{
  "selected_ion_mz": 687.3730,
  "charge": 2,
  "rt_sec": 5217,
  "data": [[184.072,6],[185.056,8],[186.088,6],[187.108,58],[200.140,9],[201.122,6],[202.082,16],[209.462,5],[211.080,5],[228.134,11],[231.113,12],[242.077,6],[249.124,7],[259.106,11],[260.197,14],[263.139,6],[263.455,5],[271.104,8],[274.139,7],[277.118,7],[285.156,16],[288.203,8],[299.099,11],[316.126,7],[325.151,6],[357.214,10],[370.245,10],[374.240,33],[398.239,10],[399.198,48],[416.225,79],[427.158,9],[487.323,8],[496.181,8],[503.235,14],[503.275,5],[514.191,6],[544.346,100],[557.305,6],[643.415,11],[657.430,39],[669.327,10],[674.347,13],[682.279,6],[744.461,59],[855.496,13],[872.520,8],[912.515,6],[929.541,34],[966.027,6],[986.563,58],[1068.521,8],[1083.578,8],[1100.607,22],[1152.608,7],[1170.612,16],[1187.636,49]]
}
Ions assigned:
ion	m/z
y2	260.197
y3	374.240
y4	487.323
y5	544.346
y6	657.430
y7	744.461
y8	872.520
y9	929.541
y10	986.563
y11	1100.607
y12	1187.636
b2	187.108
b3	274.139
y3-NH3	357.214
y8-NH3	855.496
y9-NH3	912.515
y11-NH3	1083.578
y12-NH3	1170.612
int. SN-H2O	184.072
int. GQ	186.088
int. LN-CO	200.140
int. SI	201.122
int. SN	202.082
int. LN	228.134
int. SNG	259.106
int. GLN	285.156
int. SNGG	316.126
int. IGLN	398.239
Plausible peptides:
#1 SVSNGGQSIGLNIK - high, 99%
Elemental formula: C57H100N18O21
Calculated monoisotopic mass: 1372.7310 Da
Precursor mass error: +0.3 ppm
Bonds covered: 11 of 13
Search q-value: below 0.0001
From protein: AMP nucleosidase (CT0458, Q8KF73)
Location: 57-70
Precursor neutral mass: 1372.731 Da
Residues whose order the peaks leave open: S1-V2, I13-K14

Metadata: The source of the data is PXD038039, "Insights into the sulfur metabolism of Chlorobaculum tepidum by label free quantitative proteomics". The sample material stems from Chlorobaculum tepidum TLS. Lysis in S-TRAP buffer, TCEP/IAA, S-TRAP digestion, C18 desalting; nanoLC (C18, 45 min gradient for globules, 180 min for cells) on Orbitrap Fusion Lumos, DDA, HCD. Conditions of this sample: material: whole cell lysate; time: 40 hours post incubation. enzyme=trypsin. Note that fragmentation was by HCD.